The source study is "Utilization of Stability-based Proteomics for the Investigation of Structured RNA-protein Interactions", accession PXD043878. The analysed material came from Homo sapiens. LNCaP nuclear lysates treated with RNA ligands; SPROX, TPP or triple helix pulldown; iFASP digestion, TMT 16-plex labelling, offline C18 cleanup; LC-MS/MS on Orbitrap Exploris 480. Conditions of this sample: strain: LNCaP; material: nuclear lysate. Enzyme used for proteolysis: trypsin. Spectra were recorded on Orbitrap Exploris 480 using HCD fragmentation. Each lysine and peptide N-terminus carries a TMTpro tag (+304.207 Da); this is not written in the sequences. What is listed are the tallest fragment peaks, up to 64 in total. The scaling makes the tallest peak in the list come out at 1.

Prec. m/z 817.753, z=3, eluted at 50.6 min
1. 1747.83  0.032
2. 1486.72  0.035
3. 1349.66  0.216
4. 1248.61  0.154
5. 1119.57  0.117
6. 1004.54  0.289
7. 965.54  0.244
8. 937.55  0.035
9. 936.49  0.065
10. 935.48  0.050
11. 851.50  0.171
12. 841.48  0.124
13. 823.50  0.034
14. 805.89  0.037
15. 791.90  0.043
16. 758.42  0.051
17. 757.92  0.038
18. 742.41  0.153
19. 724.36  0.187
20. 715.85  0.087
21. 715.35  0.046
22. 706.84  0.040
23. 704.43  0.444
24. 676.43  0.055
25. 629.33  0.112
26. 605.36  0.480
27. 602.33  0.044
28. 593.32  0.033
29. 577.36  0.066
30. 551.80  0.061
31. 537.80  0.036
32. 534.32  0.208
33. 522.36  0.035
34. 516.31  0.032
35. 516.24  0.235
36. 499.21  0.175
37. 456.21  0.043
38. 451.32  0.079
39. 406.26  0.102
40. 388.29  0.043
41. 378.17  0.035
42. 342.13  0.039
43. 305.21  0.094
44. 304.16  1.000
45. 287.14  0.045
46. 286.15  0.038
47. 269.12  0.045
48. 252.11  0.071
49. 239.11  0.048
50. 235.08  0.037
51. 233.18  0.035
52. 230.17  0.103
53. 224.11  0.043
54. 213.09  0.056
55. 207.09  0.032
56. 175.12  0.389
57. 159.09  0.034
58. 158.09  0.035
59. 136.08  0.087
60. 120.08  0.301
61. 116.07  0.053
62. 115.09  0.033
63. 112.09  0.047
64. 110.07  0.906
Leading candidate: TQAVFNHTEDYVLLPDER
Assignment confidence: 0.99
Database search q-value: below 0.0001; Source protein: Cleavage stimulation factor subunit 1 (CSTF1, Q05048); Taxon: Homo sapiens; Measured neutral mass: 2450.237 Da; Stretches of unproven order: P15-D16
Peak assignments:
1. 1747.83  0.032 y14
2. 1486.72  0.035 y12
3. 1349.66  0.216 y11
4. 1248.61  0.154 y10
5. 1119.57  0.117 y9
6. 1004.54  0.289 y8
7. 965.54  0.244 b6
8. 937.55  0.035 unassigned
9. 936.49  0.065 unassigned
10. 935.48  0.050 unassigned
11. 851.50  0.171 b5
12. 841.48  0.124 y7
13. 823.50  0.034 a5
14. 805.89  0.037 b11(2+)
15. 791.90  0.043 unassigned
16. 758.42  0.051 unassigned
17. 757.92  0.038 unassigned
18. 742.41  0.153 y6
19. 724.36  0.187 b10(2+)
20. 715.85  0.087 b10-NH3(2+)
21. 715.35  0.046 b10-H2O(2+)
22. 706.84  0.040 unassigned
23. 704.43  0.444 b4
24. 676.43  0.055 a4
25. 629.33  0.112 y5
26. 605.36  0.480 b3
27. 602.33  0.044 b8(2+)
28. 593.32  0.033 b8-H2O(2+)
29. 577.36  0.066 a3
30. 551.80  0.061 b7(2+)
31. 537.80  0.036 unassigned
32. 534.32  0.208 b2
33. 522.36  0.035 unassigned
34. 516.31  0.032 b2-H2O
35. 516.24  0.235 y4
36. 499.21  0.175 y4-NH3
37. 456.21  0.043 unassigned
38. 451.32  0.079 unassigned
39. 406.26  0.102 b1
40. 388.29  0.043 unassigned
41. 378.17  0.035 internal-DYV
42. 342.13  0.039 internal-PDE
43. 305.21  0.094 cleaved tag
44. 304.16  1.000 y2
45. 287.14  0.045 y2-NH3
46. 286.15  0.038 y2-H2O
47. 269.12  0.045 unassigned
48. 252.11  0.071 internal-NH
49. 239.11  0.048 internal-HT
50. 235.08  0.037 unassigned
51. 233.18  0.035 unassigned
52. 230.17  0.103 unassigned
53. 224.11  0.043 internal-NH-CO
54. 213.09  0.056 internal-PD
55. 207.09  0.032 unassigned
56. 175.12  0.389 y1
57. 159.09  0.034 unassigned
58. 158.09  0.035 y1-NH3
59. 136.08  0.087 imm(Y)
60. 120.08  0.301 imm(F)
61. 116.07  0.053 unassigned
62. 115.09  0.033 unassigned
63. 112.09  0.047 imm(R-NH3)
64. 110.07  0.906 imm(H)